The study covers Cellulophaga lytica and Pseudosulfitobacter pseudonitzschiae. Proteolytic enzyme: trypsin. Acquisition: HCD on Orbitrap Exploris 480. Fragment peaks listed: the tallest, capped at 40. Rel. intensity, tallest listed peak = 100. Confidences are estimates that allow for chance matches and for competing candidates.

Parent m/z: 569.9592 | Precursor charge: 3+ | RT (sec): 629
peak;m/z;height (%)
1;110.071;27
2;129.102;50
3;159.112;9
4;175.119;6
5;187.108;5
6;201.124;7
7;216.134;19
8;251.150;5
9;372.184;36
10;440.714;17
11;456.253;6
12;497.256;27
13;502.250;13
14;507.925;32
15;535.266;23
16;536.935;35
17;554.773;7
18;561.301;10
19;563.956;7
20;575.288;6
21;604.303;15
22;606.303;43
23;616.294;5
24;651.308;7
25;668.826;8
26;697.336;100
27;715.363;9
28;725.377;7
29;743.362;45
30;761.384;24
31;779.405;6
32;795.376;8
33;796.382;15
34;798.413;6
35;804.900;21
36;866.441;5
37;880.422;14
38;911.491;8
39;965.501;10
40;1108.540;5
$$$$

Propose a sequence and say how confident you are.
1. VSKGEVDIHHAGTAMR (confident)

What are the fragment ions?
110.07 immonium H; 159.11 a2; 175.12 y1; 187.11 b2; 216.13 int(SK); 251.15 int(IH); 372.18 y7^2+; 440.71 y8^2+; 497.26 y9^2+; 507.93 y14^3+; 535.27 y5; 536.94 y15^3+; 554.77 y10^2+; 563.96 p-H2O^3+; 604.30 y11^2+; 606.30 y6; 668.83 y12^2+; 697.34 y13^2+; 715.36 b7; 743.36 y7; 761.38 y14^2+; 796.38 y15-NH3^2+; 804.90 y15^2+; 880.42 y8; 965.50 b9; 1108.54 y10